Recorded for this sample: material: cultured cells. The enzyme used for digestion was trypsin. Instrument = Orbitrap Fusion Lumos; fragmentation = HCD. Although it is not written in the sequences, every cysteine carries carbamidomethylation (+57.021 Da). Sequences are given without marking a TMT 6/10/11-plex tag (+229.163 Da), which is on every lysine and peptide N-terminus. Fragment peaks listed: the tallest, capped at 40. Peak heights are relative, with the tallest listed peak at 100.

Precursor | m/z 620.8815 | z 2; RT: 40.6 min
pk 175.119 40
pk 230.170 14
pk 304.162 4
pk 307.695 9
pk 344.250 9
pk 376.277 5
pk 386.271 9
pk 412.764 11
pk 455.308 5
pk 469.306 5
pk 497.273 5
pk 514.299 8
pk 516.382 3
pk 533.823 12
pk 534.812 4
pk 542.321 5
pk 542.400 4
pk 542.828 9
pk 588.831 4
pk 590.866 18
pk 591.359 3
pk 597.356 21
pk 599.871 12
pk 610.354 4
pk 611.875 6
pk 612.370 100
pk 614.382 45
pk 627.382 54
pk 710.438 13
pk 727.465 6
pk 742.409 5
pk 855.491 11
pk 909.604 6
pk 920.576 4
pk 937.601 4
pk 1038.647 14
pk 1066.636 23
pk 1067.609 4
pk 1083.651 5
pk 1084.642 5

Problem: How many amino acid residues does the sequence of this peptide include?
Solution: The peptide is 8 residues long.

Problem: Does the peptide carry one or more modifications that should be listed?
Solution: None.

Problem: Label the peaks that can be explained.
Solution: parent-NH3++ 612.370 | y5+ 627.382 | b3+ 614.382 | y1+ 175.119 | b7+ 1066.636 | b3-NH3+ 597.356 | a7+ 1038.647 | tag ion 230.170 | b4-NH3+ 710.438 | b7++ 533.823 | y7+ 855.491 | b5++ 412.764 | b1+ 386.271 | y4+ 514.299 | b4+ 727.465 | a6+ 909.604 | parent-H2O++ 611.875 | b6++ 469.306 | y4-NH3+ 497.273 | y6+ 742.409 | b6+ 937.601 | y2+ 304.162 | y5-NH3+ 610.354 | b6-NH3+ 920.576

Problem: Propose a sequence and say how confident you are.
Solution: RLDLPIER (confidence 0.99)

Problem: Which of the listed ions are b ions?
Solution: b1, b3, b4, b5, b6 and b7.

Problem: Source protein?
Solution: CTP synthase 1 (CTPS1, P17812), residues 269 to 276.

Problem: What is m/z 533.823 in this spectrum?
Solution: m/z 533.823 is identified as b7++, representing the first 7 residues (RLDLPIE), charge 2+.

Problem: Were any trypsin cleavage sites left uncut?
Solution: The sequence shows 1: after R1.